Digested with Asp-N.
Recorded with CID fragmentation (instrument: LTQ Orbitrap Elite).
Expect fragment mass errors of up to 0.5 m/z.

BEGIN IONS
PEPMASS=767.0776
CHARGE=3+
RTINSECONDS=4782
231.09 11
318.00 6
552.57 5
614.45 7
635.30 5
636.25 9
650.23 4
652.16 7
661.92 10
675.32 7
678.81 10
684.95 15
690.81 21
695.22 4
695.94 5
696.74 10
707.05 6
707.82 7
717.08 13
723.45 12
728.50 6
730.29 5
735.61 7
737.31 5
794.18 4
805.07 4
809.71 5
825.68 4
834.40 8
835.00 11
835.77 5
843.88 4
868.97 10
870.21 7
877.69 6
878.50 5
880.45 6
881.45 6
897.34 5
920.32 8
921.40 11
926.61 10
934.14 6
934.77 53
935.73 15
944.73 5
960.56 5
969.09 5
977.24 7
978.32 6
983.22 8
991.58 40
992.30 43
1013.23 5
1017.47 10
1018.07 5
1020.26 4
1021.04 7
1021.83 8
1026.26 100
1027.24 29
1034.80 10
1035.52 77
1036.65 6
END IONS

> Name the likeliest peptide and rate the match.
DAANRPALAKLLRYNSLNSPD
Reliability: 99%

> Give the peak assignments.
* 231.09 = y2 +PD
* 318.00 = y3 +S
* 1021.83 = y18++
* 880.45 = b9
* 695.94 = b13++
* 834.40 = b15++ +YN
* 934.77 = b17++ +SL
* 991.58 = b18++ +N
* 1035.52 = b19++ +S
* 868.97 = b16-H2O++
* 1026.26 = b19-H2O++

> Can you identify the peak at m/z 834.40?
Ion b15++ is the peak at m/z 834.40: the first 15 residues (DAANRPALAKLLRYN), charge 2+.

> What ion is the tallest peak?
The ion b19-H2O++ gives the peak at m/z 1026.26; it corresponds to the first 19 residues (DAANRPALAKLLRYNSLNS), charge 2+ after loss of water.

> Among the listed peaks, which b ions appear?
b9, b13, b15, b17, b18 and b19.

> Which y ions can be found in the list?
y2, y3 and y18.